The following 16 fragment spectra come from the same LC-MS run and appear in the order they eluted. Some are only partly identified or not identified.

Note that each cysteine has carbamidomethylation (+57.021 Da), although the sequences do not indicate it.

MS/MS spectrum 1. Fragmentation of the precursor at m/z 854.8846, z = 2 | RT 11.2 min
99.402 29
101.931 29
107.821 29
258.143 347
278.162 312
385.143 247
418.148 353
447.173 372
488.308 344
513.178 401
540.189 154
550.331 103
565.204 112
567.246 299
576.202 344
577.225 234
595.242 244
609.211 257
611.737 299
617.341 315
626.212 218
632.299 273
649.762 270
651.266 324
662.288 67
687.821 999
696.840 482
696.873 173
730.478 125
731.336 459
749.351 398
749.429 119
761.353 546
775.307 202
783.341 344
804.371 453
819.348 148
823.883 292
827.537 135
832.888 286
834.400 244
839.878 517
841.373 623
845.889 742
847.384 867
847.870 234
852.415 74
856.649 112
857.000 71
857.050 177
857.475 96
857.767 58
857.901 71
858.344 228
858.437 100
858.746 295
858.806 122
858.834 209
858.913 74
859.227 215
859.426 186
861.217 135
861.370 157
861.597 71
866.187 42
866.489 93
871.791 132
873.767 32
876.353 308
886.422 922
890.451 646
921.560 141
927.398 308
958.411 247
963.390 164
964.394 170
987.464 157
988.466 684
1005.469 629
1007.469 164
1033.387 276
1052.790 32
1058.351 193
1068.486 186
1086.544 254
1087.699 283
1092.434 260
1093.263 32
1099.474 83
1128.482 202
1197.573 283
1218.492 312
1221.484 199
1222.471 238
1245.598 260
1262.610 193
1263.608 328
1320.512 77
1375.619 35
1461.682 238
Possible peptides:
1. TSEEEKN(+0.98)GSEELVEK, probability 0.98
Elemental formula: C69H113N17O33
Calculated monoisotopic mass: 1707.7687 Da
Precursor neutral mass: 1707.755 Da
Marked peaks: y4 = 488.308, y5 = 617.341, y8 = 890.451, y9 = 1005.469, y11 = 1262.610, y14^2+ = 804.371, b4 = 447.173, b7 = 819.348, b8 = 876.353, b9 = 963.390, b10 = 1092.434, b11 = 1221.484, y2-18 = 258.143, y9-18 = 987.464, y9-17 = 988.466, y11-17 = 1245.598, y12-17^2+ = 687.821, b8-18 = 858.344, precursor-18^2+ = 845.889, b9 M+1 = 964.394

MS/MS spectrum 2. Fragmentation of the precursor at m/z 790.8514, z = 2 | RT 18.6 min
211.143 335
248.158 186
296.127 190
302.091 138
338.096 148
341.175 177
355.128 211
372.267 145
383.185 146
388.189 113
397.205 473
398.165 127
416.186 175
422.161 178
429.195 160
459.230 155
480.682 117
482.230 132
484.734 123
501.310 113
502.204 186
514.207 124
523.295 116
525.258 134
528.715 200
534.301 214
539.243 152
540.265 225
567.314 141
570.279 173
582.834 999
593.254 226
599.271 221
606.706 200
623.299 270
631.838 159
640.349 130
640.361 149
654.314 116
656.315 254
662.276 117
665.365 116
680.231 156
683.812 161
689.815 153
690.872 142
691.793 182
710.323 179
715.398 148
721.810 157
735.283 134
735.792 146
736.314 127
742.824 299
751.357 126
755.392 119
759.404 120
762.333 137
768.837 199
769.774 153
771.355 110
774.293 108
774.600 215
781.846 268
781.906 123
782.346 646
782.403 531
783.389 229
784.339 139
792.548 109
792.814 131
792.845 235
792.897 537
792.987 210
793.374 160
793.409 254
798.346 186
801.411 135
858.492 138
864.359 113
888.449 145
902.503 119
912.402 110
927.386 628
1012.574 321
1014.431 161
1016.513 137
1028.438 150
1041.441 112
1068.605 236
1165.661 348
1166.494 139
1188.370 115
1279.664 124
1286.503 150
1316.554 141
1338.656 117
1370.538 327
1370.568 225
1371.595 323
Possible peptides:
1. PIGEQEEEEYETK, probability 0.99
Elemental formula: C67H101N15O29
Calculated monoisotopic mass: 1579.6890 Da
Precursor neutral mass: 1579.688 Da
Marked peaks: y2 = 248.158, y4 = 540.265, y6 = 798.346, y7 = 927.386, y8^2+ = 528.715, y11 = 1370.568, b2 = 211.143, b4 = 397.205, b5 = 525.258, b6 = 654.314, b8 = 912.402, b9 = 1041.441, y9-18 = 1166.494, precursor-18^2+ = 781.846, precursor-17^2+ = 782.346

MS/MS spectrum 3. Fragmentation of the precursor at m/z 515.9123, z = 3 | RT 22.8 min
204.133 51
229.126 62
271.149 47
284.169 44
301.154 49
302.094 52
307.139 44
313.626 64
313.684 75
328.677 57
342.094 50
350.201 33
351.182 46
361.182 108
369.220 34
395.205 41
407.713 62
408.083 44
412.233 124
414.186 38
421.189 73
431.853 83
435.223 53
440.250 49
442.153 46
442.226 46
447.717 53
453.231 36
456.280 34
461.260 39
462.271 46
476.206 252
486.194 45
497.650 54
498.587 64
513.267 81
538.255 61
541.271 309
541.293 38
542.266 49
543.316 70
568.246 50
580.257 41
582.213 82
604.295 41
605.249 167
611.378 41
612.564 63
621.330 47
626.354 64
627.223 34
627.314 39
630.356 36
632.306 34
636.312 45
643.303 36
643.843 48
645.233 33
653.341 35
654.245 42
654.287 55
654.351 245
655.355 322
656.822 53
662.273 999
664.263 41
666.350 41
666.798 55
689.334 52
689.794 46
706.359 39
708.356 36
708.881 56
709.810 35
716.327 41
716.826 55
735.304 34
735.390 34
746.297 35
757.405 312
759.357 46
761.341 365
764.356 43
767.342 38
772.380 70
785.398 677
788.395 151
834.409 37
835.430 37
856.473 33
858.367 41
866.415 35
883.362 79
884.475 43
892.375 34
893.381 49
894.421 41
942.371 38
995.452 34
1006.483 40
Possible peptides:
1. (+26.02)-TRAGELMVGEDDAR, probability 0.70
Precursor neutral mass: 1544.715 Da
Marked peaks: y3 = 361.182, y4 = 476.206, y5 = 605.249, y6 = 662.273, y7 = 761.341, y8 = 892.375, b2 = 284.169, b4 = 412.233, b5 = 541.271, b6 = 654.351, b7 = 785.398, b8 = 884.475, y2-17 = 229.126, b4-17 = 395.205, a7 = 757.405, a8 = 856.473

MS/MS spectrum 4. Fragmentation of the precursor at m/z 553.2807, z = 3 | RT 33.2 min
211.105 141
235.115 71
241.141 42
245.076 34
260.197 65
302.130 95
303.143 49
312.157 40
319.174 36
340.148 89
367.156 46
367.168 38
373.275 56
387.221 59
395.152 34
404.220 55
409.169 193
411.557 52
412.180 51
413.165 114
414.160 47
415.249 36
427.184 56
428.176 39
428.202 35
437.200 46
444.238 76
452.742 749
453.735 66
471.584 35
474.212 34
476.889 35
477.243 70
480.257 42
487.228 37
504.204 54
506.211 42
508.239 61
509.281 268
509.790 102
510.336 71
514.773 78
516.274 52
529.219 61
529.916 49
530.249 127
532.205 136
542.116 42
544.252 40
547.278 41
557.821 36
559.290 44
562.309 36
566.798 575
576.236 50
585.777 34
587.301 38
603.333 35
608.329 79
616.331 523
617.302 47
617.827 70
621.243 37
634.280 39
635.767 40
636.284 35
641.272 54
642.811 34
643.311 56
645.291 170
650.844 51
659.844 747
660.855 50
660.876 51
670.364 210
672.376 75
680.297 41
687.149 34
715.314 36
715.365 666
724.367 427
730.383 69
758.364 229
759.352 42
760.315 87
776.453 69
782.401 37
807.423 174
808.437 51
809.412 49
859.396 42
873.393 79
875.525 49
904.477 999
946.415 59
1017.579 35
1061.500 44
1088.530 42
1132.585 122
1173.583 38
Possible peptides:
1. (-18.01)-EVESVDLPHCHLIK, probability 0.70
Precursor neutral mass: 1656.820 Da
Marked peaks: y2 = 260.197, y3 = 373.275, y4 = 510.336, y5 = 670.364, y6 = 807.423, y6^2+ = 404.220, y7 = 904.477, y7^2+ = 452.742, y8 = 1017.579, y8^2+ = 509.281, y9 = 1132.585, y9^2+ = 566.798, y10^2+ = 616.331, y11^2+ = 659.844, y12^2+ = 724.367, y13^3+ = 516.274, b2 = 211.105, b3 = 340.148, b4 = 427.184, b6 = 641.272, y7-17^2+ = 444.238, y11-18^2+ = 650.844, y12-18^2+ = 715.365, b4-18 = 409.169, b5-18 = 508.239, b11-18^2+ = 634.280, a3 = 312.157, precursor-18^3+ = 547.278, internal-PH = 235.115, internal-SVD = 302.130, internal-PHCH = 532.205, internal-PHCHL = 645.291

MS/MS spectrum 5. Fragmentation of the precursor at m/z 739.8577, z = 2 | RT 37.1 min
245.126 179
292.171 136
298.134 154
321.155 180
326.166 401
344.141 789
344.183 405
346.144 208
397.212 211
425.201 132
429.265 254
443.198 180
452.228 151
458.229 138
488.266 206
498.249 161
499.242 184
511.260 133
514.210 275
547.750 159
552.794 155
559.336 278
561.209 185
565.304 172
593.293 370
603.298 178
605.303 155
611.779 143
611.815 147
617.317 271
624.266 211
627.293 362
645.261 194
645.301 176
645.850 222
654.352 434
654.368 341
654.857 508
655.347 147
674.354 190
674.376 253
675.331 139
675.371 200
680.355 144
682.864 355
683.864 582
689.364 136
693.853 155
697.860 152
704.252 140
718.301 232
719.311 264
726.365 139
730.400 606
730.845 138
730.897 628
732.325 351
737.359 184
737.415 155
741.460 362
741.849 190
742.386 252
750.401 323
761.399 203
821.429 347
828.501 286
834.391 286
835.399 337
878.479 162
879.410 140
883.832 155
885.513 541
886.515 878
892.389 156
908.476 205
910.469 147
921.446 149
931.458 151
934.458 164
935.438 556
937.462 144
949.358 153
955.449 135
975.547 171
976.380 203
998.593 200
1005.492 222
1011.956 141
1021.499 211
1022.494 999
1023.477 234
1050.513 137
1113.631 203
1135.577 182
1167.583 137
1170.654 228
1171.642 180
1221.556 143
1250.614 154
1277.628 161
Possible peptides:
1. VEDLSTCN(+0.98)DLIAK, probability 0.65
Precursor neutral mass: 1477.701 Da
Marked peaks: y5 = 559.336, y6 = 674.376, y7 = 834.391, y8 = 935.438, y9 = 1022.494, y10 = 1135.577, b3 = 344.141, b6 = 645.301, b6-18 = 627.293, precursor-18^2+ = 730.845

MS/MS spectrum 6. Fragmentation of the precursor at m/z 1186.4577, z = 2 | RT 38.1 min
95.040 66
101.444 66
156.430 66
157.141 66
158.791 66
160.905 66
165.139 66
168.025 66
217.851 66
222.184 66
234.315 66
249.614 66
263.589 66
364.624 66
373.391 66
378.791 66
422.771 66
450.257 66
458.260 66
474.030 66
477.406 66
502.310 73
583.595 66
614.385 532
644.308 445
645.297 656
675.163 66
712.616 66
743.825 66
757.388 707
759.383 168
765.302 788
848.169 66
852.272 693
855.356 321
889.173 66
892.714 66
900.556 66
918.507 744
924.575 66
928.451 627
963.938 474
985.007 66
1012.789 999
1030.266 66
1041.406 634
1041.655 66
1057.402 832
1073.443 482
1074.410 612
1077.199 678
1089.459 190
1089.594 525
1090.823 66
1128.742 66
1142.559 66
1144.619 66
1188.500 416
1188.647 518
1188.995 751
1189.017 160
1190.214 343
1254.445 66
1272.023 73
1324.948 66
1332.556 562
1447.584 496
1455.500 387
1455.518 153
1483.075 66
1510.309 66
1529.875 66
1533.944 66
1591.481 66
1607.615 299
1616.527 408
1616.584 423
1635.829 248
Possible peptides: not identified
Precursor neutral mass: 2370.901 Da

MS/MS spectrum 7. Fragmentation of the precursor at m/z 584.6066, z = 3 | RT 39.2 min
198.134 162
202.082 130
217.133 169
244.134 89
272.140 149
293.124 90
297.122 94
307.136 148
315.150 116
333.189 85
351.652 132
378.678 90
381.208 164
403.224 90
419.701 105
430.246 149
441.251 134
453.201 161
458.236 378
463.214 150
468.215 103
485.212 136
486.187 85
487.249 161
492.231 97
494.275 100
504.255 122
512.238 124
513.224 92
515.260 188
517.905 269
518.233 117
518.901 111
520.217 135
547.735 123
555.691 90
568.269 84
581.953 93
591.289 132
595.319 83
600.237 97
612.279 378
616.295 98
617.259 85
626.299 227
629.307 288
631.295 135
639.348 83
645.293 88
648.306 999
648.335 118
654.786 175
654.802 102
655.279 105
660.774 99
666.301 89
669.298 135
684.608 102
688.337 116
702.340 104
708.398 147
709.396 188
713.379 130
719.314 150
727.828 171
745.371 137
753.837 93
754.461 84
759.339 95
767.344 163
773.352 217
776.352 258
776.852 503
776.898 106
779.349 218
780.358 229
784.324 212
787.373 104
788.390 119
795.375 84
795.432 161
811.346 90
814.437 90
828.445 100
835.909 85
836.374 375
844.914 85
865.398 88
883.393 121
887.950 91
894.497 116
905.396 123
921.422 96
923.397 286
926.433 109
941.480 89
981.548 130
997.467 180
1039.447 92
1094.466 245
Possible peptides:
1. SLPFGGVGNSGMGSYHGK, probability 0.99
Elemental formula: C76H114N22O24S
Calculated monoisotopic mass: 1750.8097 Da
Precursor neutral mass: 1750.798 Da
Marked peaks: y4 = 504.255, y5 = 591.289, y6 = 648.306, y7 = 779.349, y8 = 836.374, y9 = 923.397, y11 = 1094.466, y11^2+ = 547.735, y15^2+ = 727.828, y16^2+ = 776.352, y16^3+ = 517.905, y9-18 = 905.396, y9-18^2+ = 453.201, y13-17^2+ = 617.259, y14-18^2+ = 645.293, y15-17^2+ = 719.314, y16-18^2+ = 767.344, internal-PFGGV = 458.236, internal-PFGGVG = 515.260

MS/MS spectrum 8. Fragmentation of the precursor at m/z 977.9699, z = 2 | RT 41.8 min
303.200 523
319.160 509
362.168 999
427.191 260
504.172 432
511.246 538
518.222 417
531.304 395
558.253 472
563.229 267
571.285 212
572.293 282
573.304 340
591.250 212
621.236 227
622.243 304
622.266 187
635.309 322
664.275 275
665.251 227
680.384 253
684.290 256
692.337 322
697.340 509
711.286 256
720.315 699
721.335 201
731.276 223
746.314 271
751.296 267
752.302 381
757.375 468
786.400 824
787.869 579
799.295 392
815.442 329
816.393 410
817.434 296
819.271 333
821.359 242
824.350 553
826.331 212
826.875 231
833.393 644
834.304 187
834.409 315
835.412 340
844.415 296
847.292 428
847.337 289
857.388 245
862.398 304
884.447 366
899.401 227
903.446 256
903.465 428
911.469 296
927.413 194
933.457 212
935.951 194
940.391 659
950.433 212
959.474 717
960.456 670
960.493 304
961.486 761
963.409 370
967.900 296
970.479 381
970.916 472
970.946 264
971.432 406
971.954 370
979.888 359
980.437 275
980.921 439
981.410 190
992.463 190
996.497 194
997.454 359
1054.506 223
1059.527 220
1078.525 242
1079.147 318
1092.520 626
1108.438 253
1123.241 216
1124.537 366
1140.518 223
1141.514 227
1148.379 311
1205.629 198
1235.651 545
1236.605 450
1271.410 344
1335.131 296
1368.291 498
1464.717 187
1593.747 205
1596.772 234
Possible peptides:
1. TPYSDGVLYGSPTAENVGK, probability 0.30
Precursor neutral mass: 1953.925 Da
Marked peaks: y3 = 303.200, y10 = 959.474, y16 = 1593.747, b3 = 362.168, b6 = 621.236, b7 = 720.315, b8 = 833.393, b11 = 1140.518, y9-18 = 884.447, b11 M+1 = 1141.514

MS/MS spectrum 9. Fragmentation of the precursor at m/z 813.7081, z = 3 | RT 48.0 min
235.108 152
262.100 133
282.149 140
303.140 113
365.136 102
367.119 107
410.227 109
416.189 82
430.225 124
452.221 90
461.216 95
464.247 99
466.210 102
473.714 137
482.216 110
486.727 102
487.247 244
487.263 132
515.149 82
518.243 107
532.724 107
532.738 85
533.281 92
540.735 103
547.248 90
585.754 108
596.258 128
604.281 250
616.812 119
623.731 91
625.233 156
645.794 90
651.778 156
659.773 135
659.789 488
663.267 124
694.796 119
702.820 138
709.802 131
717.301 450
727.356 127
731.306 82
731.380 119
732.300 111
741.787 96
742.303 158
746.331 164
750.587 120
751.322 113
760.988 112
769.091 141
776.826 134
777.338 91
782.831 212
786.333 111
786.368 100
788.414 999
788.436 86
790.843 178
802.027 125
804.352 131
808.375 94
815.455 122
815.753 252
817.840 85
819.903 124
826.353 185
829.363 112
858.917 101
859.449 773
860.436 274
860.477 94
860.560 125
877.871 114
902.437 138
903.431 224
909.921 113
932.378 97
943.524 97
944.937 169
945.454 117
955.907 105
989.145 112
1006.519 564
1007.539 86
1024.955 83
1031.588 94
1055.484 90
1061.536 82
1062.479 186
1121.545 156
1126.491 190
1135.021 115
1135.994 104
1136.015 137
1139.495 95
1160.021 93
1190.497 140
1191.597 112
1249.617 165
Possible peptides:
1. AVCRPGNFCQQDFAGGDIADLK, probability 0.90
Elemental formula: C103H159N31O34S2
Calculated monoisotopic mass: 2438.1107 Da
Precursor neutral mass: 2438.102 Da
Marked peaks: y7 = 731.380, y8 = 788.414, y9 = 859.449, y9^2+ = 430.225, y10 = 1006.519, y11 = 1121.545, y12 = 1249.617, y20^2+ = 1135.021, b4 = 487.247, b8 = 902.437, b9 = 1062.479, b10 = 1190.497, b11^2+ = 659.789, b12^2+ = 717.301, b13^2+ = 790.843, b14^2+ = 826.353, y20-17^2+ = 1126.491, b14-17^2+ = 817.840, b17-17^2+ = 932.378, internal-PGNF = 416.189

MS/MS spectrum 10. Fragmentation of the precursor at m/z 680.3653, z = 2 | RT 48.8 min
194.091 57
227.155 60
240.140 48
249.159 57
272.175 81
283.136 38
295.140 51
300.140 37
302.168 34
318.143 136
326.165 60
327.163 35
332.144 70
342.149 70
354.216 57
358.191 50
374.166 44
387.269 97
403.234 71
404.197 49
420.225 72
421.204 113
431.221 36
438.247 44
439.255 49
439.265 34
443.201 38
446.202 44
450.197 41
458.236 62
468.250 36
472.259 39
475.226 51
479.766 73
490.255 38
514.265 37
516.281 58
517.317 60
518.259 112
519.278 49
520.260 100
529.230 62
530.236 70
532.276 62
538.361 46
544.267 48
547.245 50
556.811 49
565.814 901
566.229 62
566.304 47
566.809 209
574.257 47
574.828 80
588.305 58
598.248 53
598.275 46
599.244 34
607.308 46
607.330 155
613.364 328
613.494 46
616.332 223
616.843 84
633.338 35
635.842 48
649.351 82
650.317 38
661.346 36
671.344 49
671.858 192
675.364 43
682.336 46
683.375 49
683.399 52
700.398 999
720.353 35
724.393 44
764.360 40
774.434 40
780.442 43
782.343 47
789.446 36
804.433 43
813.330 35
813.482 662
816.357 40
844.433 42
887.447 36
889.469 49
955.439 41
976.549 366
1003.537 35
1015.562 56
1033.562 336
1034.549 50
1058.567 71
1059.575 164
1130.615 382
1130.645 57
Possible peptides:
1. AGTPGYLSPEVLR, probability 0.99
Elemental formula: C61H98N16O19
Calculated monoisotopic mass: 1358.7194 Da
Precursor neutral mass: 1358.716 Da
Marked peaks: y3 = 387.269, y5 = 613.364, y6 = 700.398, y7 = 813.482, y8 = 976.549, y9 = 1033.562, y10 = 1130.615, y10^2+ = 565.814, y11^2+ = 616.332, b4 = 327.163, b6 = 547.245, b9 = 844.433, y6-17 = 683.375, y8-18^2+ = 479.766, y9-18 = 1015.562, y10-18^2+ = 556.811, y11-18^2+ = 607.330, y12-18^2+ = 635.842, b6-18 = 529.230, b10-18 = 955.439, precursor-17^2+ = 671.858, internal-PGY = 318.143, internal-GYLS = 421.204, internal-PEVL = 439.255, internal-PGYLS = 518.259

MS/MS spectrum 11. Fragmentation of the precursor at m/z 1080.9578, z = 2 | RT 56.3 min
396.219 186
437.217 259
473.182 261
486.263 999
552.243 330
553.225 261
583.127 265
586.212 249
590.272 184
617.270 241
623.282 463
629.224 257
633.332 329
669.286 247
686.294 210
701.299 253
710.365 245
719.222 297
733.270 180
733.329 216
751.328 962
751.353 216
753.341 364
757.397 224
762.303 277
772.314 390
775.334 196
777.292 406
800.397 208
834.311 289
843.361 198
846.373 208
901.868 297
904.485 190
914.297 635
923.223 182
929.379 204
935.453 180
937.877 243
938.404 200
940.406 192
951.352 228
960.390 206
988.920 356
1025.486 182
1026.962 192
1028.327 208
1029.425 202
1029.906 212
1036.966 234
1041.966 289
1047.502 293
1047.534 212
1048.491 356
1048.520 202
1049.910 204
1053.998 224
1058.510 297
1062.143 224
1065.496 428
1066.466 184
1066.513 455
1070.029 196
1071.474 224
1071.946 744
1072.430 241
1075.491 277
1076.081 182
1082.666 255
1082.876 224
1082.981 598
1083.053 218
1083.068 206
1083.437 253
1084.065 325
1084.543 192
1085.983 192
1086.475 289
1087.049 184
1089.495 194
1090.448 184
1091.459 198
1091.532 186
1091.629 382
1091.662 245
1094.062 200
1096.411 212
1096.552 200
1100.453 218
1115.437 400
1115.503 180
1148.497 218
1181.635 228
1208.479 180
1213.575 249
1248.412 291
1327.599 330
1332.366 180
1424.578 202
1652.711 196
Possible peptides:
1. GQTCGLCGN(+0.98)FNSIQADDFR, probability 0.80
2. GQTCGLCGNFNSIQADDFR selected as M+1, probability 0.05
The extra dalton could be deamidation or an isotope peak.
Precursor neutral mass: 2159.901 Da
Marked peaks for the leading candidate: y3 = 437.217, y4 = 552.243, y5 = 623.282, y6 = 751.328, y9 = 1065.496, y11 = 1327.599, y16^2+ = 937.877, b6 = 617.270, b7 = 777.292, b8 = 834.311, b10 = 1096.411, y6-18 = 733.329, y9-18 = 1047.502, y16-17^2+ = 929.379, precursor-18^2+ = 1071.946, precursor-17^2+ = 1072.430

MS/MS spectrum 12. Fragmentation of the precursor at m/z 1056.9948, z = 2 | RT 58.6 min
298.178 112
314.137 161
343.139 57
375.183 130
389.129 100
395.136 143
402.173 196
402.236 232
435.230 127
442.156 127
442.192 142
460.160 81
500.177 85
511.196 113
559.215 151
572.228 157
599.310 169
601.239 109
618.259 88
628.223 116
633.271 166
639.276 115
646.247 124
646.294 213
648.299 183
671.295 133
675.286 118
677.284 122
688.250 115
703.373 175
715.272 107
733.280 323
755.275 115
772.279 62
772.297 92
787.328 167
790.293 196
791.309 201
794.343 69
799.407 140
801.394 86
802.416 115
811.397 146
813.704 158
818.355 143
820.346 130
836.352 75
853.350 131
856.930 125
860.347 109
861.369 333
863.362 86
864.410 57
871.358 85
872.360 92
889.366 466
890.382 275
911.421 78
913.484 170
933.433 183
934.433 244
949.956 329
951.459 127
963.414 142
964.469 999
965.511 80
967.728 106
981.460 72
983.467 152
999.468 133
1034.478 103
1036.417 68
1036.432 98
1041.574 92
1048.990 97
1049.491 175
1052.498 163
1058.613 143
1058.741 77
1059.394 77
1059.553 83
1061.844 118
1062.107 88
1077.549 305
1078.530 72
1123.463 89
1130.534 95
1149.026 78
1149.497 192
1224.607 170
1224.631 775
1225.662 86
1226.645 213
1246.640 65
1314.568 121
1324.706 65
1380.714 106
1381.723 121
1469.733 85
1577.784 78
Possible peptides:
1. SGAWDESGVFIYTTSN(+0.98)HIK, probability 0.90
Elemental formula: C95H137N23O32
Calculated monoisotopic mass: 2111.9800 Da
Precursor neutral mass: 2111.975 Da
Marked peaks: y5 = 599.310, y7 = 801.394, y8 = 964.469, y9 = 1077.549, y10 = 1224.631, y12 = 1380.714, b4 = 402.173, b6 = 646.247, b7 = 733.280, b8 = 790.293, b9 = 889.366, b10 = 1036.432, y9-18 = 1059.553, b7-18 = 715.272, b8-18 = 772.297, b9-18 = 871.358, a9 = 861.369, internal-DESG = 389.129, b9-18 M+1 = 872.360, y12 M+1 = 1381.723

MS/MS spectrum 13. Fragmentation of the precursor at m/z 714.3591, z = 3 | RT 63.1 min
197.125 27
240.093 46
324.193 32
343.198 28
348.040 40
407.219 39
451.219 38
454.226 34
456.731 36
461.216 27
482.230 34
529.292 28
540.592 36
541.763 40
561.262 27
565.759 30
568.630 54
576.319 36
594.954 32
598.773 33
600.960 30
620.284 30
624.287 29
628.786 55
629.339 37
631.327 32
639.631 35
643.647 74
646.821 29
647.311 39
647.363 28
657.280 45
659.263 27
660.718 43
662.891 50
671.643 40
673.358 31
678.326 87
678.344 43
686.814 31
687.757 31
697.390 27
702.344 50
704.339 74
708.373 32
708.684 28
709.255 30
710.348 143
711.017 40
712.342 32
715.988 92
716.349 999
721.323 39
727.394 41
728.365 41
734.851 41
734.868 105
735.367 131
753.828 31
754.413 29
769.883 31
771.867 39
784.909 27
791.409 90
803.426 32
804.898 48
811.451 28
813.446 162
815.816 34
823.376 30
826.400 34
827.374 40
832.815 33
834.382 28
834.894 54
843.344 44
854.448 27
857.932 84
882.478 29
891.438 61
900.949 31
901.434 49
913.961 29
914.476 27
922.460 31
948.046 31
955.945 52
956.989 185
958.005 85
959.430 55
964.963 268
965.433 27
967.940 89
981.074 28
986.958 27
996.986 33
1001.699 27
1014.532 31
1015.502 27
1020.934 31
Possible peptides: not identified
Precursor neutral mass: 2140.055 Da

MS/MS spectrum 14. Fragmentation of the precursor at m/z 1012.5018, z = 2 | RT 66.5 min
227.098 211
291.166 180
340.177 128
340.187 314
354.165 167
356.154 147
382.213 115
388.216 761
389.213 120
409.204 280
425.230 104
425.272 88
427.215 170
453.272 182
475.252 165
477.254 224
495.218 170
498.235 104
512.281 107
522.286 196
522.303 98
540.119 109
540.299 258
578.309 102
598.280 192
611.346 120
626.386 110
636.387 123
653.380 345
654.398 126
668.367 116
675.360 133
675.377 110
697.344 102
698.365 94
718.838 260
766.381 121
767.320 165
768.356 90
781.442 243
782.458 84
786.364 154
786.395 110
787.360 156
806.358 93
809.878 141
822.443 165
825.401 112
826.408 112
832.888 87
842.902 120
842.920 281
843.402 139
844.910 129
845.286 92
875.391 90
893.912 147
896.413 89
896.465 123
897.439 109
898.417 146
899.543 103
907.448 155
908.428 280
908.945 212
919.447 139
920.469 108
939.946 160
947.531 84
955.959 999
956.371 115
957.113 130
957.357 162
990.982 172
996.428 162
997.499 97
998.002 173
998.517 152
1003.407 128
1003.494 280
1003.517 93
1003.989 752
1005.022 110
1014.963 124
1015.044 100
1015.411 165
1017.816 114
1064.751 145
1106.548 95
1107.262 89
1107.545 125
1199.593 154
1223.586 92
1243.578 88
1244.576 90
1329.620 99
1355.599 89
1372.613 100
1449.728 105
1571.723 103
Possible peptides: no peptide assigned
Precursor neutral mass: 2022.989 Da

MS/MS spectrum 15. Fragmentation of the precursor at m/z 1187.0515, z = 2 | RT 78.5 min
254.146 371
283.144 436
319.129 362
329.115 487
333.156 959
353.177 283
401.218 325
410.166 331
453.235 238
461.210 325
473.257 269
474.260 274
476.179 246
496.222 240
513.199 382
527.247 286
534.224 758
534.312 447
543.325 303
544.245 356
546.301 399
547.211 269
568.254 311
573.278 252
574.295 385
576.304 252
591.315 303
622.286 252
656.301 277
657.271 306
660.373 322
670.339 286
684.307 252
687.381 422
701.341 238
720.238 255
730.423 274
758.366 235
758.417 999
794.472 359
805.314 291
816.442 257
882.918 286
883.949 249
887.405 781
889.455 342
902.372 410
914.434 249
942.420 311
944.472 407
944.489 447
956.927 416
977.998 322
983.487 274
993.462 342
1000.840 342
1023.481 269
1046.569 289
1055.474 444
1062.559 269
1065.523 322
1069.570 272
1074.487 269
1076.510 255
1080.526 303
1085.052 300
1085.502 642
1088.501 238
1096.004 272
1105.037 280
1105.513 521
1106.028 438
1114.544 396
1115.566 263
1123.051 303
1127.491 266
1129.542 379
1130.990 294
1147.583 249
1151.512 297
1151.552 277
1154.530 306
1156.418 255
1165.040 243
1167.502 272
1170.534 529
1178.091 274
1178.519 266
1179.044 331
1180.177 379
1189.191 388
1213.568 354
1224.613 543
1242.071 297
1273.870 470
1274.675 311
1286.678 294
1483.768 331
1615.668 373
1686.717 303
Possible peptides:
1. GFQQILAGEYDHLPEQAFYM(+15.99), probability 0.99
Elemental formula: C109H153N25O33S
Calculated monoisotopic mass: 2372.0783 Da
Precursor neutral mass: 2372.088 Da
Marked peaks: y2 = 329.115, y3 = 476.179, y4 = 547.211, y9 = 1151.512, y13 = 1615.668, y14 = 1686.717, y16^2+ = 956.927, b3 = 333.156, b4 = 461.210, b5 = 574.295, b6 = 687.381, b7 = 758.417, b9 = 944.489, b6-17 = 670.339, b19-17^2+ = 1096.004, a5 = 546.301, a7 = 730.423, precursor-17^2+ = 1178.519

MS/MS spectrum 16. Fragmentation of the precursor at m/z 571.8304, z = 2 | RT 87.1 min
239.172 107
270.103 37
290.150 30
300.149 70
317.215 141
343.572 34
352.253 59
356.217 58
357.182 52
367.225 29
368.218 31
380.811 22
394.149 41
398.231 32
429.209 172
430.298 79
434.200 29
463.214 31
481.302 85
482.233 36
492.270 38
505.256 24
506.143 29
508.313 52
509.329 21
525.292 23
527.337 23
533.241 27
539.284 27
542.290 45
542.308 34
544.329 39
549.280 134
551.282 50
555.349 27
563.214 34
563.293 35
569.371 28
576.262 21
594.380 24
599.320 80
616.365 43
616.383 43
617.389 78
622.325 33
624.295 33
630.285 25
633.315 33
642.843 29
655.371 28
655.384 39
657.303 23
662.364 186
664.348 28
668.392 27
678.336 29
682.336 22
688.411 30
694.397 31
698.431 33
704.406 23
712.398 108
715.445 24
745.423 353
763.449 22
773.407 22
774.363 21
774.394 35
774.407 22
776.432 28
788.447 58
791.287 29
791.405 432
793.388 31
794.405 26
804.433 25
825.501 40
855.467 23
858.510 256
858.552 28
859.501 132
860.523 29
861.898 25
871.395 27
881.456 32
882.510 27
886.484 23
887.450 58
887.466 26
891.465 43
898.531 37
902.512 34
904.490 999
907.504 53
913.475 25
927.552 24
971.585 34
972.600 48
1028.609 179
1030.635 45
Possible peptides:
1. (+26.02)-VLIEILCTR, probability 0.80
Precursor neutral mass: 1141.646 Da
Marked peaks: y4 = 549.280, y5 = 662.364, y6 = 791.405, y7 = 904.490, b2 = 239.172, b3 = 352.253, b4 = 481.302, b5 = 594.380, y6-18 = 773.407, y7-18 = 886.484, y7-17 = 887.466, internal-LIE = 356.217, y6-18 M+1 = 774.407

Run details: The material is from Homo sapiens. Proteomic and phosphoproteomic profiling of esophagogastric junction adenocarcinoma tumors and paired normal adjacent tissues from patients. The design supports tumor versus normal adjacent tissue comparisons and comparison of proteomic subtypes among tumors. Sample conditions: material: esophagogastric junction tissue. The protease used was trypsin. Analysis was carried out on autoflex.